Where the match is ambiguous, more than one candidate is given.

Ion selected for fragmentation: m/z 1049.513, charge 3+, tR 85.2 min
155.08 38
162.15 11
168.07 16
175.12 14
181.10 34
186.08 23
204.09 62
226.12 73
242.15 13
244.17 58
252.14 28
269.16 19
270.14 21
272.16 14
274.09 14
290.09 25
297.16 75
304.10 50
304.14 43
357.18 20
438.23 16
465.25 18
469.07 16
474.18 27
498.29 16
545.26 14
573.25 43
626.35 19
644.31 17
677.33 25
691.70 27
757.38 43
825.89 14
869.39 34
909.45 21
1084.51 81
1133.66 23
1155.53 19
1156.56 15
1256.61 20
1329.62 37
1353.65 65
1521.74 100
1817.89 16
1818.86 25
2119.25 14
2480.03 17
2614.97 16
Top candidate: IQDVGLMPMGGMVPGAAPAPTAPEAAEEDVPK (90%)
Mods: none; Elemental formula: C136H220N34O45S3; Monoisotopic mass: 3145.5134 Da; Matched intensity: 58%; Protein match: Large ribosomal subunit protein bL12m (MRPL12, Q7YR75); Measured neutral mass: 3145.517 Da
Assigned peaks:
* 226.12 = internal PGA
* 242.15 = b2
* 244.17 = y2
* 252.14 = internal APT-H2O
* 270.14 = internal APT
* 297.16 = internal PGAA
* 357.18 = b3
* 438.23 = b4-H2O
* 465.25 = internal PGAAPA
* 474.18 = internal PMGGM
* 573.25 = internal PMGGMV
* 626.35 = b6
* 677.33 = y13²⁺
* 757.38 = b7
* 909.45 = y19²⁺
* 1084.51 = y10
* 1155.53 = y11
* 1256.61 = y12
* 1329.62 = b13
* 1353.65 = y13
* 1521.74 = y15
* 1817.89 = y19

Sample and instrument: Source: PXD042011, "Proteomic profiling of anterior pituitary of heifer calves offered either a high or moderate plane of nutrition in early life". Sample species: Bos taurus. The study asks how an enhanced plane of nutrition in early life affects the anterior pituitary proteome of heifer calves. Calves were fed a high or moderate plane of nutrition from 3 to 21 weeks of age. Anterior pituitary tissue was then harvested for label-free proteomics. Sample conditions: material: anterior pituitary; time: 21 weeks of age. The proteins had been digested by trypsin. MS instrument: Q Exactive HF | fragmentation: HCD.